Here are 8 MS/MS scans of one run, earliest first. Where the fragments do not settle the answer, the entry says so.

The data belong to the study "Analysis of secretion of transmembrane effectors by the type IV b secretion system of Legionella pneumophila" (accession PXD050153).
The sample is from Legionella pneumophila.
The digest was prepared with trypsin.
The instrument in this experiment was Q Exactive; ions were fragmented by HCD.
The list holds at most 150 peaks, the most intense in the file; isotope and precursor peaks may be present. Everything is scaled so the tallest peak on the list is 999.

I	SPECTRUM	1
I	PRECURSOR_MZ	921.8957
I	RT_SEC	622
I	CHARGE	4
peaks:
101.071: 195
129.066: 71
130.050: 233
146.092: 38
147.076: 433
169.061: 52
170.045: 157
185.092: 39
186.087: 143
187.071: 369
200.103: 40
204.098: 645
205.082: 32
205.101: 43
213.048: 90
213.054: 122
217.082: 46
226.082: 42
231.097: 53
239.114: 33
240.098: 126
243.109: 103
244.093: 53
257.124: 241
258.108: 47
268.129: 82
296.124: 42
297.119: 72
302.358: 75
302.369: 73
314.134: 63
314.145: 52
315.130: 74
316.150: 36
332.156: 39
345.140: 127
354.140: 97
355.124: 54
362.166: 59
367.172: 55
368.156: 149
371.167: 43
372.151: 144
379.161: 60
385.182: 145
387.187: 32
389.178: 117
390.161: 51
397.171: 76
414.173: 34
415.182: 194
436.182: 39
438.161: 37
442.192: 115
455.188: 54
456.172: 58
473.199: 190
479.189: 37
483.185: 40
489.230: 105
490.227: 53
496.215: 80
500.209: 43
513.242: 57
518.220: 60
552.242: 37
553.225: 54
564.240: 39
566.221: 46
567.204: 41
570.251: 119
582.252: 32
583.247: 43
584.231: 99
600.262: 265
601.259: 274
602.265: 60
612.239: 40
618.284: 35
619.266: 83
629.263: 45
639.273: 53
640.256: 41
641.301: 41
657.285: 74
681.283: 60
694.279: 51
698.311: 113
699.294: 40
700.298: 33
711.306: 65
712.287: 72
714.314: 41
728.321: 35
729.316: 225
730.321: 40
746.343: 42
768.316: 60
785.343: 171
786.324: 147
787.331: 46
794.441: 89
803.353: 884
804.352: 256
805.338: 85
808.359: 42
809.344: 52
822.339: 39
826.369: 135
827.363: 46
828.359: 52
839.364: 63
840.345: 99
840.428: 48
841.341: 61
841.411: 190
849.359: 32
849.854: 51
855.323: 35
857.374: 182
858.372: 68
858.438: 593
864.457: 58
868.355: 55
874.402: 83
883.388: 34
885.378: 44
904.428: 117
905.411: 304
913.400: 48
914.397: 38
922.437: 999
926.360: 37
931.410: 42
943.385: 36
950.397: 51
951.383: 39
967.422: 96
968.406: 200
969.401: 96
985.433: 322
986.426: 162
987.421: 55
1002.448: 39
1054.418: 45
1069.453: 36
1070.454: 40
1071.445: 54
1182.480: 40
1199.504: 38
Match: TDQQQQQQPTDQQQQGGENTGNN[+0.9840]QAQPSTEGQGQ (prob. 20%); TDQQQQQQPTDQQQQGGENTGN[+0.9840]NQAQPSTEGQGQ (prob. 20%); TDQQQQQQPTDQQQQGGEN[+0.9840]TGNNQAQPSTEGQGQ (prob. 20%); TDQQQQQQPTDQQ[+0.9840]QQGGENTGNNQAQPSTEGQGQ (prob. 5%)
Matched peaks, assuming the first:
mz,ion
803.353,y8
204.098,y2
147.076,y1
187.071,y2-NH3
985.433,b8
601.259,b5
600.262,int. PSTEGQ
804.352,y8 iso1
257.124,int. QQ
130.050,y1-NH3
729.316,b6
968.406,b8-NH3
101.071,Imm-Q
415.182,int. PSTE
473.199,b4
857.374,b7
785.343,y8-H2O
786.324,y8-NH3
385.182,int. QQQ
372.151,y4-NH3
186.087,y2-H2O
345.140,b3
570.251,int. PTDQQ
389.178,y4
442.192,int. QPTD
698.311,int. PTDQQQ
243.109,int. QGG
584.231,b5-NH3
840.345,b7-NH3
969.401,b8-NH3 iso1
967.422,b8-H2O
619.266,y6
315.130,y3-NH3
712.287,b6-NH3
129.066,y1-H2O
858.372,b7 iso1
711.306,b6-H2O
839.364,b7-H2O
314.134,int. PTD
602.265,b5 iso1
518.220,y5
456.172,b4-NH3
513.242,int. QQQQ
455.188,b4-H2O
244.093,int. DQ
231.097,int. TE
314.145,y3-H2O
913.400,y9-H2O
217.082,b2
787.331,y8-NH3 iso1
205.101,y2 iso1
583.247,b5-H2O
371.167,y4-H2O
500.209,y5-H2O
931.410,y9
296.124,int. PTD-H2O
730.321,b6 iso1
200.103,int. QA
1002.448,y10
185.092,int. PS
332.156,y3
914.397,y9-H2O iso1

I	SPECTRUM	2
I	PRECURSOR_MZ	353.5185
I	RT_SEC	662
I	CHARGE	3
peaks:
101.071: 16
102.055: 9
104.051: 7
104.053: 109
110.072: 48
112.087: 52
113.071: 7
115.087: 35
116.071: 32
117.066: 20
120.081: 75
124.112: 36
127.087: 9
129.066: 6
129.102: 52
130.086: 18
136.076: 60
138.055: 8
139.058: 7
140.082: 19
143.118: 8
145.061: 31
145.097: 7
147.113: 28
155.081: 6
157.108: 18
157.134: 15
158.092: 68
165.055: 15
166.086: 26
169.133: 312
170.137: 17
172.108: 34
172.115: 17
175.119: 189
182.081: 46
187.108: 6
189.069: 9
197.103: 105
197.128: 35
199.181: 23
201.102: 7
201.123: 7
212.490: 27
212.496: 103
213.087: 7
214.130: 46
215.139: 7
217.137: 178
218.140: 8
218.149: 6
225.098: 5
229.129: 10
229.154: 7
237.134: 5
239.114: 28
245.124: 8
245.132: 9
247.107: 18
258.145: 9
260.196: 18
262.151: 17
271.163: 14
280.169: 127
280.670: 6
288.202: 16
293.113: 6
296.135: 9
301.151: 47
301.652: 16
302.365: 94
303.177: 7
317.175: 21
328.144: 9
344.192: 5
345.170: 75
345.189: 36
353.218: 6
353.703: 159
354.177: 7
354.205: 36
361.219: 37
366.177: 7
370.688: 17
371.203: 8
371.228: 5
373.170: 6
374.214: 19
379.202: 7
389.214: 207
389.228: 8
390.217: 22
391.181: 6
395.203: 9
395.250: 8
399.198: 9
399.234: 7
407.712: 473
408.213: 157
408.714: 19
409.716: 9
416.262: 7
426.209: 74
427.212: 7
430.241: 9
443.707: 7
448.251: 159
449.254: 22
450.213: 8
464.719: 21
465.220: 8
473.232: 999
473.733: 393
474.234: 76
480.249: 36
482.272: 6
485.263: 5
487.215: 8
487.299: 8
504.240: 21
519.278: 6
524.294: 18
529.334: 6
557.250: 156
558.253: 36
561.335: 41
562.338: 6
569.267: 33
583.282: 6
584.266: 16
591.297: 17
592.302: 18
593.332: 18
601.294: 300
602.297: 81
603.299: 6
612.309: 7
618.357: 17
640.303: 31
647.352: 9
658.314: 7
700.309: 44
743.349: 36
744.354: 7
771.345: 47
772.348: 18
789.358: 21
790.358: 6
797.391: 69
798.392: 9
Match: IMGRPDE[+14.0157]AR (prob. 85%)
Calculated monoisotopic mass: 1057.5339 Da
Share of listed intensity explained: 56%
Matched peaks:
mz,ion
473.232,y8²⁺
407.712,y7²⁺
473.733,y8²⁺ iso1
601.294,y5
389.214,y3
175.119,y1
217.137,a2
408.213,y7²⁺ iso1
104.053,Imm-M
602.297,y5 iso1
474.234,y8²⁺ iso2
345.170,int. MGR
426.209,int. GRPD
797.391,y7-NH3
158.092,y1-NH3
112.087,Imm-R-NH3
301.151,y5²⁺
214.130,int. GR
390.217,y3 iso1
504.240,y4
464.719,y8-NH3²⁺
408.714,y7²⁺ iso2
157.108,y1-H2O
370.688,y6-NH3²⁺
301.652,y5²⁺ iso1
584.266,y5-NH3
229.129,y2-NH3
399.198,y7-NH3²⁺
245.132,b2
798.392,y7-NH3 iso1
189.069,int. MG
487.215,y4-NH3
371.203,y3-H2O
218.140,a2 iso1
465.220,y8-NH3²⁺ iso1
213.087,int. PD
427.212,int. GRPD iso1
379.202,y6²⁺
583.282,y5-H2O
603.299,y5 iso2

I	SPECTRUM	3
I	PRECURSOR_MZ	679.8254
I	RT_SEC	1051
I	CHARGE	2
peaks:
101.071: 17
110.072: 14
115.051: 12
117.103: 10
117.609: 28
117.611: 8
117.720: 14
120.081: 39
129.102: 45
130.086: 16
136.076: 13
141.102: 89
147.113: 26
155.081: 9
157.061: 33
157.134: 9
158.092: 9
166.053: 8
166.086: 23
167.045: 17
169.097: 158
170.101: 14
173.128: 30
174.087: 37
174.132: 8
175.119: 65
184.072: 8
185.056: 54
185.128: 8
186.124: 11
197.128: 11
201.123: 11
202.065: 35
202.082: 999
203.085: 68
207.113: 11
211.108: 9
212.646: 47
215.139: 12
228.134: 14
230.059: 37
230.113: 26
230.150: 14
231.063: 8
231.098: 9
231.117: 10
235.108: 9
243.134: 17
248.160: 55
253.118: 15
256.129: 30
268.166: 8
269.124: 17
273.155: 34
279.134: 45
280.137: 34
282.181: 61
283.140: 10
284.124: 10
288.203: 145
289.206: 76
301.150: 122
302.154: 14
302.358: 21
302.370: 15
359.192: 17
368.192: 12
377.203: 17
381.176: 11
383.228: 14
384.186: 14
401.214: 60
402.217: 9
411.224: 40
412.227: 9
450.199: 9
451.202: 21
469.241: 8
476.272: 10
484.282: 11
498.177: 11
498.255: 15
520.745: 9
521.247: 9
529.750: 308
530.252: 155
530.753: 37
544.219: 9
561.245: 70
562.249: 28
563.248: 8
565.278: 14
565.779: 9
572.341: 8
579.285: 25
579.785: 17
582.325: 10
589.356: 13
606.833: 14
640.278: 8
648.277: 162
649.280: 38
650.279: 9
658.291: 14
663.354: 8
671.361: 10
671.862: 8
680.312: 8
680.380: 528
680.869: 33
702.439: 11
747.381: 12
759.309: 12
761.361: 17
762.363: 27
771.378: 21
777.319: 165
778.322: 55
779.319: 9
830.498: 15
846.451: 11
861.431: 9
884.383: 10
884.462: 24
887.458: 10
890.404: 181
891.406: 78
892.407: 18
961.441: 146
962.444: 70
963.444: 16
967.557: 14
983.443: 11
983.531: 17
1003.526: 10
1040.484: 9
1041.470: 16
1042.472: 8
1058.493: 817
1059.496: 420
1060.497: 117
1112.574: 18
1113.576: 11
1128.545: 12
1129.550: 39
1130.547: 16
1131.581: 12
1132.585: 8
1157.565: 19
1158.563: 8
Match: SNVPALESC[+57.0215]PQ[+0.9840]R (prob. 95%)
Calculated monoisotopic mass: 1357.6296 Da
Share of listed intensity explained: 70%
Source protein: Small ribosomal subunit protein uS12 (rpsL, Q5ZYP8)
Matched peaks:
mz,ion
202.082,b2
1058.493,y9
1059.496,y9 iso1
529.750,y9²⁺
890.404,y7
777.319,y6
648.277,y5
169.097,int. PA
530.252,y9²⁺ iso1
961.441,y8
301.150,b3
1060.497,y9 iso2
141.102,int. PA-CO
891.406,y7 iso1
561.245,y4
962.444,y8 iso1
203.085,b2 iso1
175.119,y1
282.181,int. PAL
401.214,y3
778.322,y6 iso1
185.056,b2-NH3
411.224,int. PALE
649.280,y5 iso1
530.753,y9²⁺ iso2
174.087,a2
273.155,a3
562.249,y4 iso1
579.285,y10²⁺
1157.565,y10
892.407,y7 iso2
243.134,int. LE
579.785,y10²⁺ iso1
1041.470,y9-NH3
963.444,y8 iso2
498.255,int. PALES
384.186,y3-NH3
170.101,int. PA iso1
658.291,int. PALESC[+57.0215]
302.154,b3 iso1
215.139,int. LE-CO
759.309,y6-H2O
197.128,int. VP
381.176,b4-NH3
582.325,b6
284.124,b3-NH3
283.140,b3-H2O
521.247,y9-H2O²⁺ iso1
412.227,int. PALE iso1
544.219,y4-NH3
1040.484,y9-H2O
779.319,y6 iso2
402.217,y3 iso1
650.279,y5 iso2
520.745,y9-H2O²⁺
157.134,int. AL-CO
158.092,y1-NH3
469.241,b5
268.166,int. VPA
1042.472,y9-NH3 iso1
184.072,b2-H2O
1158.563,y10 iso1
185.128,int. AL
563.248,y4 iso2

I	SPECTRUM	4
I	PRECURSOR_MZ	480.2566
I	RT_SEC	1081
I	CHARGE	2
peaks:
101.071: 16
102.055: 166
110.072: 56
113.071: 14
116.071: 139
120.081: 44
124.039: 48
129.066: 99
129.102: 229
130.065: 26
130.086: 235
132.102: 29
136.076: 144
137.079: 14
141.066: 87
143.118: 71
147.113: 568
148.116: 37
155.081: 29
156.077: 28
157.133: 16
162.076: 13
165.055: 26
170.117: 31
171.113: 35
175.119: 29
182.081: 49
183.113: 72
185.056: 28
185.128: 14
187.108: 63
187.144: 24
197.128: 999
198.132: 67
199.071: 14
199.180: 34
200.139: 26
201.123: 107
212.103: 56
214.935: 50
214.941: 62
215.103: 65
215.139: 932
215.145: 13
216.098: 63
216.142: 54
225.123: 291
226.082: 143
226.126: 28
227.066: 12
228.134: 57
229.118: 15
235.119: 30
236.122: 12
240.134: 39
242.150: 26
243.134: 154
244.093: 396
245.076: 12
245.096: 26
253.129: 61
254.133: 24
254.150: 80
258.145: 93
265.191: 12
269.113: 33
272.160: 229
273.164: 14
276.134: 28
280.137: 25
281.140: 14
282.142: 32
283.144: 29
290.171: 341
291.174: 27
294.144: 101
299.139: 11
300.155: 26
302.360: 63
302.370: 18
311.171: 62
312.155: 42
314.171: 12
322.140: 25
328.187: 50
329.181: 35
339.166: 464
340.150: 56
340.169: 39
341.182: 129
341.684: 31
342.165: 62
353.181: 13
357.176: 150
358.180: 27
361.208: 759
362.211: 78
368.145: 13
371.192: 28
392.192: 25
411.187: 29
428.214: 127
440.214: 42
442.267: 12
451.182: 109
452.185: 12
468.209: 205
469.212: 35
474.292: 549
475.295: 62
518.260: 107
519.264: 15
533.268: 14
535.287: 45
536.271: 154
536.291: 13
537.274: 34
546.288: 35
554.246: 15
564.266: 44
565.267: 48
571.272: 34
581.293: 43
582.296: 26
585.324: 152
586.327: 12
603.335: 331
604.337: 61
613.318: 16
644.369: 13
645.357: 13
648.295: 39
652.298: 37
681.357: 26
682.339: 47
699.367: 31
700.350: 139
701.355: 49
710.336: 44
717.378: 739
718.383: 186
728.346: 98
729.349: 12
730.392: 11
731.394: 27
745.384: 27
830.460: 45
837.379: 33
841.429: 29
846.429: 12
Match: ELNELAE[+14.0157]K (prob. 90%)
Calculated monoisotopic mass: 958.4971 Da
Share of listed intensity explained: 63%
Matched peaks:
mz,ion
215.139,a2
361.208,y3
717.378,y6
147.113,y1
474.292,y4
339.166,b3-H2O
244.093,int. NE
290.171,y2
603.335,y5
225.123,b2-H2O
130.086,y1-NH3
129.102,y1-H2O
272.160,y2-H2O
468.209,b4-H2O
718.383,y6 iso1
102.055,a1
243.134,b2
585.324,y5-H2O
357.176,b3
226.082,int. NE-H2O
700.350,y6-NH3
428.214,int. NELA
362.211,y3 iso1
215.103,int. AE[+14.0157]
216.098,int. NE-CO
187.108,int. AE[+14.0157]-CO
475.295,y4 iso1
604.337,y5 iso1
228.134,int. LN
340.150,b3-NH3
216.142,a2 iso1
328.187,int. LAE[+14.0157]
701.355,y6-NH3 iso1
830.460,y7
581.293,b5-H2O
340.169,b3-H2O iso1
148.116,y1 iso1
469.212,b4-H2O iso1
329.181,a3
699.367,y6-H2O
226.126,b2-H2O iso1
291.174,y2 iso1
358.180,b3 iso1
582.296,b5-H2O iso1
200.139,int. LN-CO
245.096,int. NE iso1
157.133,int. LA-CO
273.164,y2-H2O iso1
185.128,int. LA
314.171,int. ELA
586.327,y5-H2O iso1

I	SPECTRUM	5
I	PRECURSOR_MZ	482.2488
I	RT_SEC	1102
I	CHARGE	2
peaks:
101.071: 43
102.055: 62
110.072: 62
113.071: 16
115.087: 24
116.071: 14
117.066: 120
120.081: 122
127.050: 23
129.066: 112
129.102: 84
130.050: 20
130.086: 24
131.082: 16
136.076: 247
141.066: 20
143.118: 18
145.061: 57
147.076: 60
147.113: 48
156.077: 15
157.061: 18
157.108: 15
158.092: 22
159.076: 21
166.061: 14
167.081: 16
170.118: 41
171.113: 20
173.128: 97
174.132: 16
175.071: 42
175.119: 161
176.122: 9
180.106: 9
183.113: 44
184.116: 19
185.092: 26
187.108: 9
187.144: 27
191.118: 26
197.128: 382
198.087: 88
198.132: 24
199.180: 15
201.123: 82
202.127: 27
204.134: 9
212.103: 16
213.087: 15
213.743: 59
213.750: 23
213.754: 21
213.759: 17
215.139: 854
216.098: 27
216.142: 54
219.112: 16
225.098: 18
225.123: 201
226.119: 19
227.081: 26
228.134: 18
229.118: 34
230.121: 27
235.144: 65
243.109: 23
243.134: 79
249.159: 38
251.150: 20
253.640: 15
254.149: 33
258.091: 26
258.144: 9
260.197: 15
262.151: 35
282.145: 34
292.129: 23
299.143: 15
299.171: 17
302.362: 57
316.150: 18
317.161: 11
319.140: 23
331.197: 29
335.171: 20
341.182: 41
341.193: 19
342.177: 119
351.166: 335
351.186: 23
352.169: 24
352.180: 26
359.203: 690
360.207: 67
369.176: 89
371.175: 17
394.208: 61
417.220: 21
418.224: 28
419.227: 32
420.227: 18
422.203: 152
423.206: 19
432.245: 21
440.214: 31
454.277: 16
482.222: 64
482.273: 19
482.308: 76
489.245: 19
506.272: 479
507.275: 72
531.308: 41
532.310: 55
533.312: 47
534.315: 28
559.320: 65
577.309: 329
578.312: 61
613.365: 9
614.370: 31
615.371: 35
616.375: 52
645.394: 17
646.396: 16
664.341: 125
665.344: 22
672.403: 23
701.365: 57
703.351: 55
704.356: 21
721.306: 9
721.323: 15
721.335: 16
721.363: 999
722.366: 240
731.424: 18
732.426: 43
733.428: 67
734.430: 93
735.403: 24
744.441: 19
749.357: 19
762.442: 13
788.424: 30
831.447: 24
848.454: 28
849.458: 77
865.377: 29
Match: EIGSAFPSR (prob. 99%)
Calculated monoisotopic mass: 962.4821 Da
Share of listed intensity explained: 57%
Source protein: Cell shape-determining protein MreB (mreB_1, A0A0C9N220)
Cleavage: one end was not made by the enzyme
Matched peaks:
mz,ion
721.363,y7
215.139,a2
359.203,y3
506.272,y4
577.309,y5
722.366,y7 iso1
225.123,b2-H2O
175.119,y1
664.341,y6
120.081,Imm-F
117.066,int. GS-CO
342.177,y3-NH3
369.176,b4-H2O
198.087,int. GSA-H2O
243.134,b2
507.275,y4 iso1
360.207,y3 iso1
102.055,a1
578.312,y5 iso1
145.061,int. GS
703.351,y7-H2O
216.142,a2 iso1
262.151,y2
282.145,b3-H2O
440.214,b5-H2O
216.098,int. GSA
185.092,int. PS
191.118,int. AF-CO
352.180,y7-H2O²⁺
127.050,int. GS-H2O
665.344,y6 iso1
158.092,y1-NH3
159.076,int. SA
704.356,y7-H2O iso1
171.113,int. IG
141.066,int. SA-H2O
489.245,y4-NH3
341.193,y3-H2O
143.118,int. IG-CO
219.112,int. AF
167.081,int. PS-H2O
131.082,int. SA-CO
157.108,y1-H2O
253.640,y4²⁺
176.122,y1 iso1
258.144,int. IGS

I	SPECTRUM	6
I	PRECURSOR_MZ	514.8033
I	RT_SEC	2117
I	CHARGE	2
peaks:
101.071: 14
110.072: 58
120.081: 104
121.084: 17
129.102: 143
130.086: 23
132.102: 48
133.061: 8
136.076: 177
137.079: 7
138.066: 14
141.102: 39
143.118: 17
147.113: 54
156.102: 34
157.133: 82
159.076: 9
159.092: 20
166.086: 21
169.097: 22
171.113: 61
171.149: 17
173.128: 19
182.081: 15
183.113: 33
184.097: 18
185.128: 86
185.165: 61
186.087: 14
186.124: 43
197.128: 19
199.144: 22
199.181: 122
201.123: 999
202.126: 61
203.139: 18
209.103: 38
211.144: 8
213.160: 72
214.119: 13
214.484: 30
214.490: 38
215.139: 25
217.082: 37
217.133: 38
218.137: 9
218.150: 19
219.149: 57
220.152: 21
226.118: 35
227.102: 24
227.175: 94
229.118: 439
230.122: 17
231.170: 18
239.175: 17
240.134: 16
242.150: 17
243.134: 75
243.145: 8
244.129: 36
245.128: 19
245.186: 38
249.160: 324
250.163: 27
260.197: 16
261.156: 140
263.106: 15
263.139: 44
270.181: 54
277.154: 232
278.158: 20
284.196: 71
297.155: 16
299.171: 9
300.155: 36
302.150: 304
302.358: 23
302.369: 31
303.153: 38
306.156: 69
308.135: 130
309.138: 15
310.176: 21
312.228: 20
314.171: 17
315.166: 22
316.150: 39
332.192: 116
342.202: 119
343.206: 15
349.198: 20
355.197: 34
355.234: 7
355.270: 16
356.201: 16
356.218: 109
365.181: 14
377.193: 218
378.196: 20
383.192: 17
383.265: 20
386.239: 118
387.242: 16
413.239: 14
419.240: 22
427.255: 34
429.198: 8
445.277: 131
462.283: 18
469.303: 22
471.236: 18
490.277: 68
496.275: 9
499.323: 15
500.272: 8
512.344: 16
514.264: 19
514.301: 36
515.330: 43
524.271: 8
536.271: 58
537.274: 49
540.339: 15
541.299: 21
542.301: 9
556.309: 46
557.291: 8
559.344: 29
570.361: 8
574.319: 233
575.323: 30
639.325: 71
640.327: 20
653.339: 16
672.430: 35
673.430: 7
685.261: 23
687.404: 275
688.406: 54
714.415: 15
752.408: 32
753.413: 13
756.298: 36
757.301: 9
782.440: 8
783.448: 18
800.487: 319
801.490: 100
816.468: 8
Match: DILLEIANK (prob. 99%)
Calculated monoisotopic mass: 1027.5914 Da
Share of listed intensity explained: 42%
Matched peaks:
mz,ion
201.123,a2
229.118,b2
800.487,y7
687.404,y6
574.319,y5
129.102,y1-H2O
261.156,y2
445.277,y4
342.202,b3
332.192,y3
356.218,int. LLE
801.490,y7 iso1
202.126,a2 iso1
147.113,y1
688.406,y6 iso1
556.309,y5-H2O
244.129,y2-NH3
427.255,int. LEIA
575.323,y5 iso1
130.086,y1-NH3
469.303,int. ILLE
315.166,y3-NH3
230.122,b2 iso1
314.171,int. EIA
343.206,b3 iso1
299.171,int. IAN
557.291,y5-NH3
243.145,y2-H2O

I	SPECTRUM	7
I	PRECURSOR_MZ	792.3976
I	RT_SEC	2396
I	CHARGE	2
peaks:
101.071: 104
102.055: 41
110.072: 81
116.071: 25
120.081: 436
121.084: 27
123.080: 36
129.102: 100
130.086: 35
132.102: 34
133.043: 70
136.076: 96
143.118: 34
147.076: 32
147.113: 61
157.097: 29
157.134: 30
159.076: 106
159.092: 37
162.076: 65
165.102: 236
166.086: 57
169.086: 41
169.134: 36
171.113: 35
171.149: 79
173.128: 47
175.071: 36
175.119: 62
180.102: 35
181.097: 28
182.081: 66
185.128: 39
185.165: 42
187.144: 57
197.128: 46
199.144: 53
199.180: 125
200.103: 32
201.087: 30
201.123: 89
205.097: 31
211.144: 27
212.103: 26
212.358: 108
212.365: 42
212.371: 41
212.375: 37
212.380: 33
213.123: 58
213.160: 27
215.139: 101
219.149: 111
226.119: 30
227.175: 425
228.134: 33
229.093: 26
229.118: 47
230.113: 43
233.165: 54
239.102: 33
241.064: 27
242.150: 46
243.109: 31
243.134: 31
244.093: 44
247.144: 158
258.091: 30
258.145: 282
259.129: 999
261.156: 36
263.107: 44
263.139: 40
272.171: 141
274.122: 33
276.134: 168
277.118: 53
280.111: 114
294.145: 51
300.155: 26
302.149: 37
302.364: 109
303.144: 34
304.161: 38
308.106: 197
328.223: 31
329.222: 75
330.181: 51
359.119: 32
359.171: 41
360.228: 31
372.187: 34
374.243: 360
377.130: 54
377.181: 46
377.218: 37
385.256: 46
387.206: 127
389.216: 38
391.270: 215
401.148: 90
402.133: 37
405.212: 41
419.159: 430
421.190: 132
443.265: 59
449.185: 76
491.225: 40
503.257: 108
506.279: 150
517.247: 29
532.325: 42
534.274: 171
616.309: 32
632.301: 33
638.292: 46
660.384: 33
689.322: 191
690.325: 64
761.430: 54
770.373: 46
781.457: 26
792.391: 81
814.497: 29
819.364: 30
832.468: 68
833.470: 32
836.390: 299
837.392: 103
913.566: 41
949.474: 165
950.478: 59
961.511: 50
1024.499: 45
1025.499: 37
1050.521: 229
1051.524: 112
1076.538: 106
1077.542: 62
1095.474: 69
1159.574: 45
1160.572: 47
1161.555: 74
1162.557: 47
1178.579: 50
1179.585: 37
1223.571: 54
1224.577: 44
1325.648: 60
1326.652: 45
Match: TGVFQTLFGENQNK isolated at M+1 (prob. 99%)
Calculated monoisotopic mass: 1581.7787 Da
Share of listed intensity explained: 28%
Source protein: Phosphocholine hydrolase Lem3 (lem3, Q5ZXN5)
Matched peaks:
mz,ion
120.081,Imm-F
836.390,y7
258.145,b3
1050.521,y9
689.322,y6
949.474,y8
387.206,b4-H2O
1051.524,y9 iso1
503.257,y4
159.076,b2
101.071,Imm-Q
837.392,y7 iso1
129.102,y1-H2O
1161.555,y10-NH3
690.325,y6 iso1
147.113,y1
1325.648,y11
950.478,y8 iso1
1178.579,y10
1160.572,y10-H2O
1162.557,y10-NH3 iso1
377.181,int. FQT
1326.652,y11 iso1
405.212,b4
102.055,Imm-E
359.171,int. FQT-H2O
389.216,y3
1179.585,y10 iso1
377.218,a4
261.156,y2
130.086,y1-NH3
372.187,y3-NH3
632.301,y5
616.309,b6-H2O
819.364,y7-NH3
517.247,y9-NH3²⁺
121.084,Imm-F iso1

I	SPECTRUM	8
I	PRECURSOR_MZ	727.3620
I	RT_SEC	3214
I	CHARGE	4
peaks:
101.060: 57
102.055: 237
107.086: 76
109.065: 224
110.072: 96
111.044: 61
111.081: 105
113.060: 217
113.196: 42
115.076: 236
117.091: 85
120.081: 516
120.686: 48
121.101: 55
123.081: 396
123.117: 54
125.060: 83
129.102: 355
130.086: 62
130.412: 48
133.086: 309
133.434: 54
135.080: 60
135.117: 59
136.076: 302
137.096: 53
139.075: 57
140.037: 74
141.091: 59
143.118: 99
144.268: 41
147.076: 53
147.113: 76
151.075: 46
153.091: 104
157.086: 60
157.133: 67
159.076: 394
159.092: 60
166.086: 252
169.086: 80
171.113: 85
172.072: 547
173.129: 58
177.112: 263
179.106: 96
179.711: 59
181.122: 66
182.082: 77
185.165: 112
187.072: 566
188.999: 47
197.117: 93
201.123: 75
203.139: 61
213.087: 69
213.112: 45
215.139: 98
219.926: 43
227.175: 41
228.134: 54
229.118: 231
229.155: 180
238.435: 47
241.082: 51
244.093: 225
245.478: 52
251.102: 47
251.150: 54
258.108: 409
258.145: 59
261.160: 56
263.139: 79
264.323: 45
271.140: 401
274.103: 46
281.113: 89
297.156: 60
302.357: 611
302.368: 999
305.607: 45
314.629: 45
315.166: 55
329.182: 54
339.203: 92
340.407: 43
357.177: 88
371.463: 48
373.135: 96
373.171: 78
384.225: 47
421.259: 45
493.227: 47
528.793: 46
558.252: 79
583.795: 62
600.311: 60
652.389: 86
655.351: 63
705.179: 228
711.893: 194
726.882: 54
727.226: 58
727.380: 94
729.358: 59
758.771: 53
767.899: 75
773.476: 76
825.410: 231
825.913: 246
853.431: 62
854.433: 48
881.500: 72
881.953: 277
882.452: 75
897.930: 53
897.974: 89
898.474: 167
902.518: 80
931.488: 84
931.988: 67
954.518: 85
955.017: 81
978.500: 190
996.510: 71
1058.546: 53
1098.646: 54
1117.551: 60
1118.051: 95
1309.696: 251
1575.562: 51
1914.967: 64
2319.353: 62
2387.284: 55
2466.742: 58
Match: DAAVNSINEEVLDELNSLLHEISHDK isolated at M+2 (prob. 85%)
Calculated monoisotopic mass: 2903.4149 Da
Share of listed intensity explained: 23%
Matched peaks:
mz,ion
187.072,b2
258.108,b3
159.076,a2
129.102,y1-H2O
881.953,y15²⁺
825.913,y14²⁺ iso1
102.055,Imm-E
825.410,y14²⁺
978.500,y8
110.072,Imm-H
1118.051,y19²⁺ iso1
357.177,b4
931.488,y16²⁺
558.252,b6
147.113,y1
767.899,y13²⁺
882.452,y15²⁺ iso1
931.988,y16²⁺ iso1
130.086,y1-NH3
1117.551,y19²⁺
329.182,a4